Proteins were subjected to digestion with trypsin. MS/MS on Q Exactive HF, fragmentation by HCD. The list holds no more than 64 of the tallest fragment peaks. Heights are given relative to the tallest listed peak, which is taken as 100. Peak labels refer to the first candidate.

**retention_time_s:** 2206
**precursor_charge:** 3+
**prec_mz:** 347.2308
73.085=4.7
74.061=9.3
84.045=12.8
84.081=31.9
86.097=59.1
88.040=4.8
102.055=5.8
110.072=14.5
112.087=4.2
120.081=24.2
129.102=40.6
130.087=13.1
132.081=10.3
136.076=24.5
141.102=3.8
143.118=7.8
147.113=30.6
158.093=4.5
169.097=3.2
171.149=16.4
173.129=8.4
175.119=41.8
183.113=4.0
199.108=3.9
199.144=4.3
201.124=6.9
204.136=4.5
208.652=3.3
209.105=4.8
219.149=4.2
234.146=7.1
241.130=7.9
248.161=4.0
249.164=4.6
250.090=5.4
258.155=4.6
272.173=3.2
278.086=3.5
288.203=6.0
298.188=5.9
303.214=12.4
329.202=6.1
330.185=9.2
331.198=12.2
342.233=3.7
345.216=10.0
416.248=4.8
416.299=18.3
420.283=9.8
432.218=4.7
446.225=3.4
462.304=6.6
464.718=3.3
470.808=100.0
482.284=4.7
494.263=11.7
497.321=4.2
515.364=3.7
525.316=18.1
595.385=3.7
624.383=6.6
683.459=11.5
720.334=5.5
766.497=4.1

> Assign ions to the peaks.
74.061 imm(T); 84.081 imm(K-NH3); 86.097 imm(L/I); 112.087 imm(R-NH3); 141.102 int. PA-CO; 158.093 y1-NH3; 169.097 int. PA; 173.129 a2; 175.119 y1; 183.113 b2-H2O; 201.124 b2; 208.652 y3 2+; 258.155 int. TR; 303.214 y2; 342.233 y6 2+; 416.299 y3; 420.283 y7 2+; 470.808 y8 2+; 497.321 a5; 515.364 y4; 525.316 b5; 624.383 b6; 683.459 y6

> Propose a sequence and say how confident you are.
VTRPAVLKR 0.99

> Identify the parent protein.
Rho guanine nucleotide exchange factor 2 (ARHGEF2, Q92974), residues 369 to 377.